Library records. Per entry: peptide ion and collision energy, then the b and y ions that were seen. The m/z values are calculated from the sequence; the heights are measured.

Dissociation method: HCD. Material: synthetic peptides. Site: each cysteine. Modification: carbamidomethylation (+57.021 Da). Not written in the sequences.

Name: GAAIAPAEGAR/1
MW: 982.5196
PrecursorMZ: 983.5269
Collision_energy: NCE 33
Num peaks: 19
129.0659 30 b2
175.1190 629 y1
200.1030 380 b3
246.1561 60 y2
303.1775 999 y3
313.1870 300 b4
384.2242 180 b5
432.2201 100 y4
481.2769 50 b6
503.2572 30 y5
552.3140 40 b7
600.3100 390 y6
671.3471 170 y7
681.3566 60 b8
738.3781 30 b9
784.4312 50 y8
809.4152 30 b10
855.4683 50 y9
926.5054 20 y10

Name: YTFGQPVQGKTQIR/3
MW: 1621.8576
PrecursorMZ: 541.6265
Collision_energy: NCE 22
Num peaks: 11
265.1183 340 b2
415.7458 10 y7++
513.8063 310 y9++
517.3093 10 y4
577.8356 40 y10++
597.2667 20 b5
606.3464 340 y11++
679.8806 999 y12++
702.4257 10 y6
730.4044 180 y13++
1026.6055 20 y9

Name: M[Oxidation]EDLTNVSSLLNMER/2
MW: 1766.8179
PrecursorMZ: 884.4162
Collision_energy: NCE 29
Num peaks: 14
175.1190 70 y1
277.0853 220 b2
392.1122 430 b3
505.1963 260 b4
606.2440 140 b5
720.2869 80 b6
819.3553 220 b7
862.4451 190 y7
949.4772 999 y8
1048.5455 320 y9
1162.5885 360 y10
1263.6361 370 y11
1376.7202 90 y12
1491.7472 100 y13

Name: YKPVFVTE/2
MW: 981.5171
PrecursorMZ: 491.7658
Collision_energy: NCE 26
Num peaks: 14
148.0604 490 y1
249.1081 999 y2
292.1656 230 b2
318.1812 20 b5++
348.1765 40 y3
367.7154 20 b6++
418.2393 70 b7++
488.2867 30 b4
495.2449 50 y4
635.3552 150 b5
691.3661 240 y6
734.4236 380 b6
819.4611 50 y7
835.4713 170 b7

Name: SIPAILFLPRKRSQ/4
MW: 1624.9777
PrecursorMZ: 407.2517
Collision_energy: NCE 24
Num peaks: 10
201.1234 100 b2
369.2133 30 b4
386.2328 130 y6++
442.7749 60 y7++
475.9612 999 y12+++
482.2973 10 b5
516.3091 280 y8++
572.8511 270 y9++
629.3931 330 y10++
664.9117 300 y11++

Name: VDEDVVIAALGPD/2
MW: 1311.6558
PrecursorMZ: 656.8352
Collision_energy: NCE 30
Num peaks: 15
134.0448 20 y1
215.1026 100 b2
231.0975 999 y2
288.1190 669 y3
344.1452 90 b3
401.2031 200 y4
459.1722 320 b4
472.2402 90 y5
543.2773 160 y6
558.2406 320 b5
657.3090 110 b6
755.4298 10 y8
770.3931 50 b7
841.4302 50 b8
912.4673 50 b9

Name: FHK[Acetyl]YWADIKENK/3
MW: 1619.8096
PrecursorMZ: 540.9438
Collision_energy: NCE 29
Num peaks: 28
131.0815 20 y2++
147.1128 200 y1
259.6503 80 y4++
261.1557 330 y2
285.1346 919 b2
316.1923 999 y5++
373.7058 130 y6++
390.1983 250 y3
402.6950 290 b5++
409.2243 90 y7++
438.2136 80 b6++
455.2401 589 b3
495.7271 40 b7++
502.2640 130 y8++
518.2933 529 y4
583.7957 140 y9++
618.3035 400 b4
631.3774 270 y5
668.8484 589 y10++
680.8379 160 b10++
737.3779 200 y11++
746.4043 639 y6
804.3828 260 b5
817.4414 430 y7
875.4199 150 b6
990.4468 400 b7
1003.5208 200 y8
1103.5309 80 b8